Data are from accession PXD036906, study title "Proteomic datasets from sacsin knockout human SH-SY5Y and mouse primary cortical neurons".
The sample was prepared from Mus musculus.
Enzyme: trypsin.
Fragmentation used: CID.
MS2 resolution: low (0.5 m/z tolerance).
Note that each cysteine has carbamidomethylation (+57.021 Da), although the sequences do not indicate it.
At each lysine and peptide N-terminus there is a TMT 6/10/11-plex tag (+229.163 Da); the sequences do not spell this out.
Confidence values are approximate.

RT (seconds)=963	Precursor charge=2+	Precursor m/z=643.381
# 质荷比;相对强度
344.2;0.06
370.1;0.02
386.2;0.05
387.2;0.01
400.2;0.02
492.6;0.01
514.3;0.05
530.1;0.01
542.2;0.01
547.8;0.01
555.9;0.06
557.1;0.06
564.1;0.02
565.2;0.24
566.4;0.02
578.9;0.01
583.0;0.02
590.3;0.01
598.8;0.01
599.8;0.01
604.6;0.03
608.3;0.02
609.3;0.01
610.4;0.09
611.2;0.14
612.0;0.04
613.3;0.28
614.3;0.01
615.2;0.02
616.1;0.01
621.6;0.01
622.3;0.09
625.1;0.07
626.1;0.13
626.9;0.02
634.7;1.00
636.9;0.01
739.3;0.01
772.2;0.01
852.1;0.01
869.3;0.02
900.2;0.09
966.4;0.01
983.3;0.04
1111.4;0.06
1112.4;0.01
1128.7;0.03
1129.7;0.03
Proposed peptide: RQELLNQR
Probability correct: 0.95
Modified residues: only the fixed ones | Chemical formula: C51[13C]4H97N18[15N]O16 | Bonds covered: 4 of 7 | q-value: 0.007 | Protein's organism: Mus musculus | Neutral mass: 1284.747 Da | Order not fixed by the main ion series: E3-N6
Marked peaks:
mz,ion
900.2,y7
386.2,b1
514.3,b2
983.3,b6
1111.4,b7
626.1,b3-NH3
387.2,b1 M+1
626.9,b3-NH3 M+1
1112.4,b7 M+1